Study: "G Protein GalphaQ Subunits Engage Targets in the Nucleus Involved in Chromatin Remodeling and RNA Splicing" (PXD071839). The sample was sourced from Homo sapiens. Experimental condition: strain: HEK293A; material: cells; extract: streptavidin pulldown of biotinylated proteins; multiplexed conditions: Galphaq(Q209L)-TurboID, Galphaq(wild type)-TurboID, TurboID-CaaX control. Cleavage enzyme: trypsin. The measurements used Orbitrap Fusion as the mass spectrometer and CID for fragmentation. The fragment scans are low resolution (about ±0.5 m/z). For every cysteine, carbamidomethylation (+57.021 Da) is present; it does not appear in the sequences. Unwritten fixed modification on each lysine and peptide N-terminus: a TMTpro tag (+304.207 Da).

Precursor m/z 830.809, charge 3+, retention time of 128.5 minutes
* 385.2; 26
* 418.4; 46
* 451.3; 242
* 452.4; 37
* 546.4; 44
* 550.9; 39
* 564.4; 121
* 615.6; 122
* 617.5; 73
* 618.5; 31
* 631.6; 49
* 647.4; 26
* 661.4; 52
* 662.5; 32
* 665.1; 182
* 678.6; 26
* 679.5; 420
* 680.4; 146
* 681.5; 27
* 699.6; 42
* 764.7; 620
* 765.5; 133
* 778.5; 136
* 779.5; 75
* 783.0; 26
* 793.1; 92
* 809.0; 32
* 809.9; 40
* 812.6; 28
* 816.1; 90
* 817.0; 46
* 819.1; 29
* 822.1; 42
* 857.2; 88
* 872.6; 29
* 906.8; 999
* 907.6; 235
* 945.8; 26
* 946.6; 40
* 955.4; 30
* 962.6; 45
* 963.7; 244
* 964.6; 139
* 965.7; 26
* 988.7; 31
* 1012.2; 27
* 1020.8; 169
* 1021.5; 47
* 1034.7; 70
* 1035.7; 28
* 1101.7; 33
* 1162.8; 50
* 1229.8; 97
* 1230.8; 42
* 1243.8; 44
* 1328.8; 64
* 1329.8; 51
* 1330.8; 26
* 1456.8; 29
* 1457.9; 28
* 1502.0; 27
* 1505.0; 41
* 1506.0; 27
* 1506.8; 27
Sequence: IQAPSADLEVQAGQVDLK
Confidence: 0.99
Monoisotopic mass: 2489.3986 Da; Protein: Protein AHNAK2 (AHNAK2, Q8IVF2); Location: 4513-4530; Protein's organism: Homo sapiens; Neutral mass: 2489.405 Da; Order taken from the database: Q2-A3, P4-A6, D7-E9
Ion assignments: b15^2+ or y5 906.8; b12^2+ 764.7; y3 679.5; y6 963.7; y1 451.3; b10^2+ 665.1; b17^2+ 1020.8; y3 M+1 680.4; y6 M+1 964.6; y4 778.5; b9^2+ 615.6; y2 564.4; b9 1229.8; b13^2+ 793.1; b14^2+ 857.2; y4 M+1 779.5; b3 617.5; y7 1034.7; b10 1328.8; y3-H2O 661.4; b10 M+1 1329.8; y8 1162.8; y9^2+ 631.6; b1 418.4; y9-H2O 1243.8; b9 M+1 1230.8; y6-NH3 946.6; y1 M+1 452.4; b3 M+1 618.5; b11 1456.8; b6 872.6; b11 M+1 1457.9; y7 M+1 1035.7